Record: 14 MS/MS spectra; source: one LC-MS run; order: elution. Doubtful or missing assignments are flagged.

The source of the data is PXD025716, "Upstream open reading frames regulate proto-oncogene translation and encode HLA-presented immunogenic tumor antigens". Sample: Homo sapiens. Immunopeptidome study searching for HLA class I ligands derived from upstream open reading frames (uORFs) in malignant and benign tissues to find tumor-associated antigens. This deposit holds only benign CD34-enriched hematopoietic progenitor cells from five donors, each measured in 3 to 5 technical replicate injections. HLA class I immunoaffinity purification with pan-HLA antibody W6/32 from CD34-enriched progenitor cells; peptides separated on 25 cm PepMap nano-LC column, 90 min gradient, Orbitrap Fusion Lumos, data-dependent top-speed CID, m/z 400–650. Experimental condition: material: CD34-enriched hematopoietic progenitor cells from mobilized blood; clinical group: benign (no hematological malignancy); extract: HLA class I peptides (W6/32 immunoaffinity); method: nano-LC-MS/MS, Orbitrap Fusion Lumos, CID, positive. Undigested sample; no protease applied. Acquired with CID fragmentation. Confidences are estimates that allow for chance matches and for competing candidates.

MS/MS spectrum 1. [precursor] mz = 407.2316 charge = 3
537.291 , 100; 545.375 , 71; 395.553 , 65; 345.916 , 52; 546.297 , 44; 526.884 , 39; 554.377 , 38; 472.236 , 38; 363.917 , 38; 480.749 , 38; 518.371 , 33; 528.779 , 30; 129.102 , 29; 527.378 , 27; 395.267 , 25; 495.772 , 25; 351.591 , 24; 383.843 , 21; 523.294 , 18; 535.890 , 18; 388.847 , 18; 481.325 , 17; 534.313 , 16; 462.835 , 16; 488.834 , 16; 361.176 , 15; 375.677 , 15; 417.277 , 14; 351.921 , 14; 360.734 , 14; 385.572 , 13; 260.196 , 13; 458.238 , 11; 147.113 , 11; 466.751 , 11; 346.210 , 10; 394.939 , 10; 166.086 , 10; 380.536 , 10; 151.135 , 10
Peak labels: {"147.11": "y1", "260.20": "y2", "534.31": "y4", "546.30": "y8++", "480.75": "b7++", "537.29": "b8++", "129.10": "y1-H2O", "472.24": "b7-NH3++", "528.78": "b8-NH3++"}
Top hit: KRNWTHHIK
Confidence: probable
Precursor error: -0.4 ppm | Protein match: Pleckstrin homology domain-containing family G member 3 (PLEKHG3, A1L390) | Species: Homo sapiens | Order not fixed by the main ion series: R2-T5

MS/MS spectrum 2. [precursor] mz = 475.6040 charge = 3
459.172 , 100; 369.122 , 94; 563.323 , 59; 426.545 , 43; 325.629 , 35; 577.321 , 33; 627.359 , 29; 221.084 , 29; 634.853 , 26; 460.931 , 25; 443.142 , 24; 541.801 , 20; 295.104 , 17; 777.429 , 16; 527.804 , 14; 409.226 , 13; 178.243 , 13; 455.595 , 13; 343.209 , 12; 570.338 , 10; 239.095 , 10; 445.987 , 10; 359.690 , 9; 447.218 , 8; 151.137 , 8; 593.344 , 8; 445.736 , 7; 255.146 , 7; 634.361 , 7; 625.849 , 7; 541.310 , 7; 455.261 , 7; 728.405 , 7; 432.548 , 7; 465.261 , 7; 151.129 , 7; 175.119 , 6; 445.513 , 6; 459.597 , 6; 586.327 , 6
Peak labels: none made
Top hit: no peptide assigned

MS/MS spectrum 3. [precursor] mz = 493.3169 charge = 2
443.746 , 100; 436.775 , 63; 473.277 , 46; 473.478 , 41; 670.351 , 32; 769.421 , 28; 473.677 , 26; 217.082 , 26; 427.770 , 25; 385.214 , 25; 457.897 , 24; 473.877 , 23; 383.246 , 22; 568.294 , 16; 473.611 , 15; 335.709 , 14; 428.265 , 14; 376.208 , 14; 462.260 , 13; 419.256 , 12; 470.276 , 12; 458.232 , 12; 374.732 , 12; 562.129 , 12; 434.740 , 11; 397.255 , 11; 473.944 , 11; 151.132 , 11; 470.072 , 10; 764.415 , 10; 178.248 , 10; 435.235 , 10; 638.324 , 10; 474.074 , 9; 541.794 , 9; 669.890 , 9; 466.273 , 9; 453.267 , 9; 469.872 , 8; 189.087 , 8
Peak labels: none made
Top hit: unidentified

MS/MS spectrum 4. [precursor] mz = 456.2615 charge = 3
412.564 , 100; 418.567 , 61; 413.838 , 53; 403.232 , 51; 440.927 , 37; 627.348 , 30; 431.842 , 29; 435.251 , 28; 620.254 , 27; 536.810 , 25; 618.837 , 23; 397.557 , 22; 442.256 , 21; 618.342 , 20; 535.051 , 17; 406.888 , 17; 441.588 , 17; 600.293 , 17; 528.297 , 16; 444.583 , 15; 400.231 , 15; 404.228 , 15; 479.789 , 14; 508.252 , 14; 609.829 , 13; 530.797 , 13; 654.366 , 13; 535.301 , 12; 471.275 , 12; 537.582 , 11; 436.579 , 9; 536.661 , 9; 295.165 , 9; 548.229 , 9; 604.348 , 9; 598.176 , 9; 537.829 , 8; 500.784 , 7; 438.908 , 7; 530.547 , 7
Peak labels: none made
Top hit: no confident match

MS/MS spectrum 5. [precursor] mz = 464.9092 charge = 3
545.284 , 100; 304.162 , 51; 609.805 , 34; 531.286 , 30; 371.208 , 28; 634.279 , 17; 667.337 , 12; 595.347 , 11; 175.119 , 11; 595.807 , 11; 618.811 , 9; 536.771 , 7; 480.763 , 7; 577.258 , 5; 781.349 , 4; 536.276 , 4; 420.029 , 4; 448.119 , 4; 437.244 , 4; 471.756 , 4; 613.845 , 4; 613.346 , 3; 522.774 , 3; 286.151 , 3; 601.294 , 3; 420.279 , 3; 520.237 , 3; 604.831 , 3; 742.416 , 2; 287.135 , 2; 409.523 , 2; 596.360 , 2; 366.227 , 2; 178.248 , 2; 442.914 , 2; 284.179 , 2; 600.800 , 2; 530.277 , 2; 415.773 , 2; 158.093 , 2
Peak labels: {"175.12": "y1", "304.16": "y2", "634.28": "y5", "781.35": "y6", "158.09": "y1-NH3", "286.15": "y2-H2O", "287.14": "y2-NH3", "595.35": "b6-NH3", "742.42": "b7-NH3"}
Top hit: ALLLNSFSNEER
Confidence: probable
Precursor error: +0.9 ppm | Protein match: Sodium channel protein type 11 subunit alpha (SCN11A, Q9UI33) | Species: Homo sapiens | Order not fixed by the main ion series: A1-S6, S8-E10

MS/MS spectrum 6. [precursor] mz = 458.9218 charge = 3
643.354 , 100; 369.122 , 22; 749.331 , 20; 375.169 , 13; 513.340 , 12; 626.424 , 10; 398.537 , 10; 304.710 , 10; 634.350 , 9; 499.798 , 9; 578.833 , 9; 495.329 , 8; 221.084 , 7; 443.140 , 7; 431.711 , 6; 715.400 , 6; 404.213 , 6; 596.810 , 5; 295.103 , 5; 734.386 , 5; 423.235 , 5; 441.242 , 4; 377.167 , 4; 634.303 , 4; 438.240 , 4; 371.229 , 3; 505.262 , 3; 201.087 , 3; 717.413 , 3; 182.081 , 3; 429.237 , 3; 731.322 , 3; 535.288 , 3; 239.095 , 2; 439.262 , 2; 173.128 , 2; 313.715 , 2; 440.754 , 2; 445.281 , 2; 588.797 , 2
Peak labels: {"377.17": "y4", "505.26": "y5", "634.30": "y6", "749.33": "y7", "375.17": "y7++", "431.71": "y8++", "513.34": "b5", "626.42": "b6", "313.72": "b6++", "371.23": "b7++", "499.80": "b9++", "578.83": "b11++", "643.35": "b12++", "201.09": "y2-H2O", "731.32": "y7-H2O", "495.33": "b5-H2O", "304.71": "b6-H2O++", "634.35": "b12-H2O++"}
Top hit: KAVLTIDEKGTEA
Confidence: secure
Precursor error: +2.4 ppm | Protein match: Alpha-1-antitrypsin (SERPINA1, P01009) | Species: Homo sapiens | Order not fixed by the main ion series: K1-T5, G10-T11

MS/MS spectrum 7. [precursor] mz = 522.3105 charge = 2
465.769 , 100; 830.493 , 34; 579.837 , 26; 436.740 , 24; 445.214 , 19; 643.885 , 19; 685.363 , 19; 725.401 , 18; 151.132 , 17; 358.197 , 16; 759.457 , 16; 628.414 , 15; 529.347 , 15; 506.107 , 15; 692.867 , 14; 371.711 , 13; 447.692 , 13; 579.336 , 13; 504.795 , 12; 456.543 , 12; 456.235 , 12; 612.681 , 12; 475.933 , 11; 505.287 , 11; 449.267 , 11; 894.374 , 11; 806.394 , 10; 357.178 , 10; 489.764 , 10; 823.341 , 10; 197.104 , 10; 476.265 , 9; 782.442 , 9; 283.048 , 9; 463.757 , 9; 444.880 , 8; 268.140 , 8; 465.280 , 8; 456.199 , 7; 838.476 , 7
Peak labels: {"529.35": "y5", "628.41": "y6", "759.46": "y7", "830.49": "y8", "371.71": "b7++", "197.10": "b2-NH3", "268.14": "b3-NH3", "838.48": "b8-NH3"}
Top hit: GRAMVARLGL
Confidence: secure
Precursor error: -0.5 ppm | Protein match: Signal transducer CD24 (CD24, P25063) | Species: Homo sapiens | Order not fixed by the main ion series: G1-R2, A6-R7, L8-L10

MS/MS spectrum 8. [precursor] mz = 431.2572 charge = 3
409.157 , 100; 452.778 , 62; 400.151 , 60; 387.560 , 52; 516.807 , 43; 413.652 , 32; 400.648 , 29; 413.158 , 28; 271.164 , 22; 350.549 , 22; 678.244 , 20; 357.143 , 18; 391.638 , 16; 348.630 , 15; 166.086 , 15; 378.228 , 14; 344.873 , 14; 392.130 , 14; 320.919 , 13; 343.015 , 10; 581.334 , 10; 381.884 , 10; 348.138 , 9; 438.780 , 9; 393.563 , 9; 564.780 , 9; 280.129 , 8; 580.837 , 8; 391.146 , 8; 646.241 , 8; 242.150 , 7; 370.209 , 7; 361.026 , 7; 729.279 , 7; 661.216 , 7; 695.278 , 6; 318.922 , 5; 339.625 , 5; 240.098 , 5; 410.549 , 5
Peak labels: {"271.16": "b4++", "452.78": "b7++", "516.81": "b8++", "580.84": "b9++", "242.15": "y2-H2O", "370.21": "y3-H2O", "581.33": "b9++ iso1"}
Top hit: RRLDLLHQQL
Confidence: probable
Precursor error: -1.8 ppm | Protein match: Serine/threonine-protein kinase N1 (PKN1, Q16512) | Species: Homo sapiens | Order not fixed by the main ion series: R1-D4, L5-H7

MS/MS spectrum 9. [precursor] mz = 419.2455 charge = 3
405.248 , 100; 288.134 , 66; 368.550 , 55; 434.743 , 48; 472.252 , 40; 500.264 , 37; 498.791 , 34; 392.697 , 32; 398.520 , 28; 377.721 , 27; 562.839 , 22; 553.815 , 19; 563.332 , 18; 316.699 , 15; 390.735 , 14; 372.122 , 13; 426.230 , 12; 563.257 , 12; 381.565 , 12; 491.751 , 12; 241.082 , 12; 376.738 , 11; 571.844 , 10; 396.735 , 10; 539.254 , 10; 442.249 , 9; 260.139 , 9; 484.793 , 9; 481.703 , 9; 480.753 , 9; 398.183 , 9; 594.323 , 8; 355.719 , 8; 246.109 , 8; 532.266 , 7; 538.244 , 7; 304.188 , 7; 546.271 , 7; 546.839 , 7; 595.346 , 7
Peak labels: none made
Top hit: no confident match

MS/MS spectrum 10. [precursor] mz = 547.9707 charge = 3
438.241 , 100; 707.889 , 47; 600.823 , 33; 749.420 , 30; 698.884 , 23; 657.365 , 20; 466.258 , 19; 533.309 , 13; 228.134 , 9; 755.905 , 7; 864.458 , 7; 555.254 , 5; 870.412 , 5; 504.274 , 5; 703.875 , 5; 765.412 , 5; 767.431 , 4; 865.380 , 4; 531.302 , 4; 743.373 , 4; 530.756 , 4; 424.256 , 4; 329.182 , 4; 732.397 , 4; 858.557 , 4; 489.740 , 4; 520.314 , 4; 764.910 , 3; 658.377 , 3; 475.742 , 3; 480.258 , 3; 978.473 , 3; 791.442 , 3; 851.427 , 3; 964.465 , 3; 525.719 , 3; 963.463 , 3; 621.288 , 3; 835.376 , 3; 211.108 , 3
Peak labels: {"533.31": "y5", "438.24": "y8++", "600.82": "y11++", "657.37": "y12++", "707.89": "y13++", "764.91": "y14++", "228.13": "b2", "329.18": "b3", "767.43": "b7", "698.88": "y13-H2O++", "755.91": "y14-H2O++", "211.11": "b2-NH3", "424.26": "b4-H2O", "749.42": "b7-H2O", "703.88": "b13-H2O++", "555.25": "internal PDARD", "765.41": "y14++ iso1"}
Top hit: LNTILPDARDPAFKA
Confidence: probable
Precursor error: +1.0 ppm | Protein match: Lysosome-associated membrane glycoprotein 1 (LAMP1, P11279) | Species: Homo sapiens | Order not fixed by the main ion series: L5-D7, A8-D10, P11-A15

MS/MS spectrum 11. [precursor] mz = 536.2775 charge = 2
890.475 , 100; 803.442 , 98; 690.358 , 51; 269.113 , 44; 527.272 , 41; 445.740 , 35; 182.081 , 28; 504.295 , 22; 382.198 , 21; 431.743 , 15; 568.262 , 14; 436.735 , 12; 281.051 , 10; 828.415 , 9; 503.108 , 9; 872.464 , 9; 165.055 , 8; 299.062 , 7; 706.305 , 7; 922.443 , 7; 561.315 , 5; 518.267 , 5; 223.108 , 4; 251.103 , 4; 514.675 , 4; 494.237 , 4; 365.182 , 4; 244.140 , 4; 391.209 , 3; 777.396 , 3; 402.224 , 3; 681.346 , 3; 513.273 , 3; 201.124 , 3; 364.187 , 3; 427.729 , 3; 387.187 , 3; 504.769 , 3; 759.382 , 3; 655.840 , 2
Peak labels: {"182.08": "y1", "269.11": "y2", "382.20": "y3", "561.32": "b4", "690.36": "b5", "803.44": "b6", "402.22": "b6++", "890.48": "b7", "445.74": "b7++", "251.10": "y2-H2O", "364.19": "y3-H2O", "872.46": "b7-H2O", "436.74": "b7-H2O++", "527.27": "p-H2O++", "201.12": "internal IS"}
Top hit: KEFREISY
Confidence: favoured
Not ruled out: KERFEISY [outside chance]
Two adjacent residues could be the other way round.

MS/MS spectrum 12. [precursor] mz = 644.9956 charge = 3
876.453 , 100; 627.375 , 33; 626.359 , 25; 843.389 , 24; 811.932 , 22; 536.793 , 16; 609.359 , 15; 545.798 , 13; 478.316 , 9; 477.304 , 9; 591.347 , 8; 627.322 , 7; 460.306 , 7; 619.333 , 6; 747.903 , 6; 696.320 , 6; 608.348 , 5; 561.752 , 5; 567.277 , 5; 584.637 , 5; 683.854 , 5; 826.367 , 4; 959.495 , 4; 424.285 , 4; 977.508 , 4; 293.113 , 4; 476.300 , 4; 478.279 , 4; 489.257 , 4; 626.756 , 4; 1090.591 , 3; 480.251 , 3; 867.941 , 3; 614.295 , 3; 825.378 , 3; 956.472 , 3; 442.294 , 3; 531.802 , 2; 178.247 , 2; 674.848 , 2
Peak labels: {"567.28": "y4", "696.32": "y5", "843.39": "y6", "956.47": "y7", "876.45": "b8", "977.51": "b9", "489.26": "b9++", "1090.59": "b10", "545.80": "b10++", "619.33": "b11++", "683.85": "b12++", "747.90": "b13++", "811.93": "b14++", "293.11": "y2-H2O", "825.38": "y6-H2O", "826.37": "y6-NH3", "959.50": "b9-H2O", "480.25": "b9-H2O++", "536.79": "b10-H2O++", "674.85": "b12-H2O++", "867.94": "b15-NH3++"}
Top hit: ARLGYSDITIFEKQEY
Confidence: probable
Precursor error: +1.1 ppm | Protein match: Dihydropyrimidine dehydrogenase [NADP(+)] (DPYD, Q12882) | Species: Homo sapiens | Order not fixed by the main ion series: A1-I8, E15-Y16

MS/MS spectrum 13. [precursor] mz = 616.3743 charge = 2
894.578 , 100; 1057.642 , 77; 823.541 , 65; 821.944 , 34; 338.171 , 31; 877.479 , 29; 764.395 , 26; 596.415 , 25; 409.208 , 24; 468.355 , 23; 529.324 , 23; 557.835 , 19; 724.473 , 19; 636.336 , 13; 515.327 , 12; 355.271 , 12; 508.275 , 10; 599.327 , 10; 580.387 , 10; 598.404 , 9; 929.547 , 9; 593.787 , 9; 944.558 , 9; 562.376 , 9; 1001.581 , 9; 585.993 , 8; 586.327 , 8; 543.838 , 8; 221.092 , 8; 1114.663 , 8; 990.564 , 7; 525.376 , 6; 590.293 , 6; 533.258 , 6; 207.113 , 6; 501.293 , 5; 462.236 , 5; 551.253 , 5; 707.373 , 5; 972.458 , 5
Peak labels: {"338.17": "y3", "409.21": "y4", "508.28": "y5", "636.34": "y7", "707.37": "y8", "764.40": "y9", "877.48": "y10", "990.56": "y11", "355.27": "b3", "468.36": "b4", "525.38": "b5", "596.42": "b6", "724.47": "b8", "823.54": "b9", "894.58": "b10", "1057.64": "b11", "529.32": "b11++", "1114.66": "b12", "557.84": "b12++", "221.09": "internal YG"}
Top hit: KLLLGAGAVAYGV
Confidence: secure
Precursor error: +0.4 ppm | Protein match: Prohibitin-2 (PHB2, Q99623) | Species: Homo sapiens | Order not fixed by the main ion series: K1-L2, G7-A8

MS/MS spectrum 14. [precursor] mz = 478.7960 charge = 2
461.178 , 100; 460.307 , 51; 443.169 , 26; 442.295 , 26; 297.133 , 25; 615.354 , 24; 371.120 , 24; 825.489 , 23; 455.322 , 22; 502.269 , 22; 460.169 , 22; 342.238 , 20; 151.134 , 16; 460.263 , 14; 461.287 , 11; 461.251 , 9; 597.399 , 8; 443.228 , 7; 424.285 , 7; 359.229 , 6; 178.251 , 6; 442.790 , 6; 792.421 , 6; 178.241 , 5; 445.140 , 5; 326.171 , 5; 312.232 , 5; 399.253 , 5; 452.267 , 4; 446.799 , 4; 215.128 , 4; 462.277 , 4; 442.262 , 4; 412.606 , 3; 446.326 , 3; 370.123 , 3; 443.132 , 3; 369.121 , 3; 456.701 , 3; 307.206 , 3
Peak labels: {"342.24": "y3", "455.32": "y4", "502.27": "b4", "615.35": "b5", "825.49": "b7", "446.80": "p-CH4SO++"}
Top hit: LLQM(ox)LPLL
Confidence: uncertain
Not ruled out: ALLGM(ox)LPLL [outside chance]
The fragments do not clearly separate these candidates.